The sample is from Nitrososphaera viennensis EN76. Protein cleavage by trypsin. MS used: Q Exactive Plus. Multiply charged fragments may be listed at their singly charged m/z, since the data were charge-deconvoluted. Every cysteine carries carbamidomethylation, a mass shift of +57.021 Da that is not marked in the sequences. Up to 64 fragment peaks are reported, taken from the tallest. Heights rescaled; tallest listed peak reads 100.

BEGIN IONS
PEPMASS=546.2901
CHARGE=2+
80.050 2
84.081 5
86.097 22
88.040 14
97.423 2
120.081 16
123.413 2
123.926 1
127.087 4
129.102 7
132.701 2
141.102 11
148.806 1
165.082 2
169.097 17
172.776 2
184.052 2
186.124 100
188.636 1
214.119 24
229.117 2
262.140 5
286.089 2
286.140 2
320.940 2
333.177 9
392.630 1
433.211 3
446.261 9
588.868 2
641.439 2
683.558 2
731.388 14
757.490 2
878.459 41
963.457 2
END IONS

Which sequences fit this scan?
NVFGLDLADK (0.99)

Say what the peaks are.
Imm-K-NH3 84.081 | Imm-L/I 86.097 | Imm-D 88.040 | Imm-F 120.081 | y1-H2O 129.102 | a2 186.124 | b2 214.119 | int LD 229.117 | y2 262.140 | int GLD 286.140 | y3 333.177 | int FGLD 433.211 | y4 446.261 | y7 731.388 | y8 878.459

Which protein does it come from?
Putative cysteine synthase (cysM1, A0A060HR66), residues 61 to 70.

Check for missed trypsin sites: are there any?
The peptide contains none.